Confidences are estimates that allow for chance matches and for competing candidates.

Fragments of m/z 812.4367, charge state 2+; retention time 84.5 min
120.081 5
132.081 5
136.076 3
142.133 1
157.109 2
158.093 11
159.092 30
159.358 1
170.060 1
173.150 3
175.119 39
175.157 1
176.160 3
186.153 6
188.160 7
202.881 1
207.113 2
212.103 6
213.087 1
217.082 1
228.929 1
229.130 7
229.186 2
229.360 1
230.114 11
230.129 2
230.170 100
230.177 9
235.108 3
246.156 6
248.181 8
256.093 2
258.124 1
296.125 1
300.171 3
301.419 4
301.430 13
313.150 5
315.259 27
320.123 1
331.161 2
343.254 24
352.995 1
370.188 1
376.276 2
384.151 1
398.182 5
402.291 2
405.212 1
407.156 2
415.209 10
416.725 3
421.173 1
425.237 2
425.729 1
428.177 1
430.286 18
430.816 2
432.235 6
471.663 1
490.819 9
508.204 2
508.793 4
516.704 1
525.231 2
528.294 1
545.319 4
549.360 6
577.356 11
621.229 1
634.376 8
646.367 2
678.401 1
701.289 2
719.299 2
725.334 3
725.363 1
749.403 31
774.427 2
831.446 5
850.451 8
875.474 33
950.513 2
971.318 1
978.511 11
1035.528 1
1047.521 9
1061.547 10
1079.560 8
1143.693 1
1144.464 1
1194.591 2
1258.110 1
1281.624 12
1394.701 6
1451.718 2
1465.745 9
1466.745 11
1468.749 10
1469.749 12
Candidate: [TMT6plex]-LSFGDTQTIWAR
Confidence in the match: 0.99
Mods: a TMT 6/10/11-plex tag on the N-terminus; Molecular formula: C71[13C]4H115N18[15N]O21; Intensity explained: 72%; Backbone bonds with an ion: 11 of 11; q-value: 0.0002; Stretches of unproven order: none
Assigned peaks: intact tag (230.170); y1 (175.119); y7 (875.474); b5 (749.403); W immonium (159.092); a1 (315.259); b1 (343.254); b2 (430.286); y11 (1281.624); internal-TQ (230.114); b3 (577.356); b7 (978.511); y1-NH3 (158.093); y3-NH3 (415.209); b8-H2O (1061.547); y9 (1047.521); b4 (634.376); b8 (1079.560); b6 (850.451); y2-NH3 (229.130); y2 (246.156); y3 (432.235); internal-TQ-H2O (212.103); a3 (549.360); F immonium (120.081); internal-TQT-H2O (313.150); y4 (545.319); internal-SF (235.108); internal-IW (300.171); a2 (402.291); y5 (646.367); internal-SFGD (407.156); internal-SF-CO (207.113); internal-TQT (331.161); a7 (950.513); y10 (1194.591); internal-WA-CO (230.129); y1-H2O (157.109); y6 (774.427); internal-FGDT (421.173); internal-FGD (320.123); y4-NH3 (528.294); internal-WA (258.124); internal-DT (217.082)

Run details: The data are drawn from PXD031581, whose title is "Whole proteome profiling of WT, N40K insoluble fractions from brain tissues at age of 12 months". Taxon: Mus musculus. The sample: run type: fraction series; material: hippocampus; time: 12 months of age; extract: RIPA-insoluble fraction (8 M urea, 2% SDS); tmt mix: wild type and N40K transgenic; fraction: 25. For digestion, trypsin was used. Data were collected with HCD fragmentation on Q Exactive HF.